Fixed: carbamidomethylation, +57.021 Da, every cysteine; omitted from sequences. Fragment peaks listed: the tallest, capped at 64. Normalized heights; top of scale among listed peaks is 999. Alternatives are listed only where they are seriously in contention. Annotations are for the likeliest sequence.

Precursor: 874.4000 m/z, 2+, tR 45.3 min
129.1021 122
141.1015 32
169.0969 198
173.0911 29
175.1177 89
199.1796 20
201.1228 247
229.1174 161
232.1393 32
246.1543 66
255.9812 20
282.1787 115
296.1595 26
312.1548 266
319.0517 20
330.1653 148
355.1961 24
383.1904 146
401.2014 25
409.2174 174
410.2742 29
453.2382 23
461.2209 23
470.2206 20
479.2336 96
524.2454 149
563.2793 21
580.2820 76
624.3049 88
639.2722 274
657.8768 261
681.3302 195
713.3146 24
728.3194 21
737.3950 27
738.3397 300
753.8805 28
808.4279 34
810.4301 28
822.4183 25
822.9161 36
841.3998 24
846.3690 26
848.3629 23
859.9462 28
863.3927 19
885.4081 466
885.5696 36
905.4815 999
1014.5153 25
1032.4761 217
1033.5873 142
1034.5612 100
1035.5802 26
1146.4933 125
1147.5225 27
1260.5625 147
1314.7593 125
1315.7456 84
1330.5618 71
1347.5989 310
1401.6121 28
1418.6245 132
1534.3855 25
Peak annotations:
mz,ion
175.12,y1 +R
246.15,y2 +A
409.22,y3 +Y
524.25,y4 +D
639.27,y5 +D
738.34,y6 +V
885.41,y7 +F
1032.48,y8 +F
1260.56,y10 +NN
1347.60,y11 +S
1418.62,y12 +A
229.12,b2 +DL
330.17,b3 +T
401.20,b4 +A
863.39,b8
1330.56,y11-NH3
1401.61,y12-NH3
312.15,b3-H2O
383.19,b4-H2O
470.22,b5-H2O
846.37,b8-NH3
201.12,a2
173.09,internal TA
Sequence: DLTASNNFFVDDYAR
Est. probability: 99%
Modified residues: none; Chemical formula: C77H110N20O27; Monoisotopic mass: 1746.7849 Da; Explained intensity: 51%; From protein: UDP-glucose:glycoprotein glucosyltransferase 1 (UGGT1, Q9NYU2); Position in protein: 708-722; Measured neutral mass: 1746.785 Da; Order taken from the database: D1-L2

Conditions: Biological source: Homo sapiens. Fragmentation was done with HCD.